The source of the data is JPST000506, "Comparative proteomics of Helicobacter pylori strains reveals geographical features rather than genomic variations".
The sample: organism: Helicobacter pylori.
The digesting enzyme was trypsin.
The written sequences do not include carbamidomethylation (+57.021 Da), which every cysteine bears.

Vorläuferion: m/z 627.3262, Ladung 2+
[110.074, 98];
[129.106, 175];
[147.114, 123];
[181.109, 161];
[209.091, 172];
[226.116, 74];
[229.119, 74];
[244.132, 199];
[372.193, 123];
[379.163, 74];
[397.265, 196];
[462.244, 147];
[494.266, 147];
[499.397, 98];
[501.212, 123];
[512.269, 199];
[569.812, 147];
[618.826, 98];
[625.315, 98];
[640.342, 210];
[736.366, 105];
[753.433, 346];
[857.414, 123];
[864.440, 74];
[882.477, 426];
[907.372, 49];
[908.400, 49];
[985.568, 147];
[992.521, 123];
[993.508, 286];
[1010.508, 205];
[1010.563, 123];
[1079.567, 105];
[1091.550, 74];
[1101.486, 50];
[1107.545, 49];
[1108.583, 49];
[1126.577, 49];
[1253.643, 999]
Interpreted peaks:
147.11: y1 +K
397.27: y3 +HL
640.34: y5 +QD
753.43: y6 +I
882.48: y7 +E
1010.51: y8 +Q
569.81: y9++ +K
244.13: b2 +DK
372.19: b3 +Q
857.41: b7
1107.55: b9 +HL
494.27: y4-H2O
992.52: y8-H2O
993.51: y8-NH3
226.12: b2-H2O
618.83: precursor-NH3++
110.07: imm. H
Sequence: DKQEIQDHLK, probability 0.99
Modifications: none; Chemical formula: C53H88N16O19; Calculated mass: 1252.6412 Da; Precursor mass error: -2.6 ppm; Intensity explained: 48%; Bonds covered: 7 of 9; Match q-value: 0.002; Source protein: tRNA uridine 5-carboxymethylaminomethyl modification enzyme MnmG (mnmG, A0A7K1NYV0); Protein positions: 466-475; Taxon: Helicobacter pylori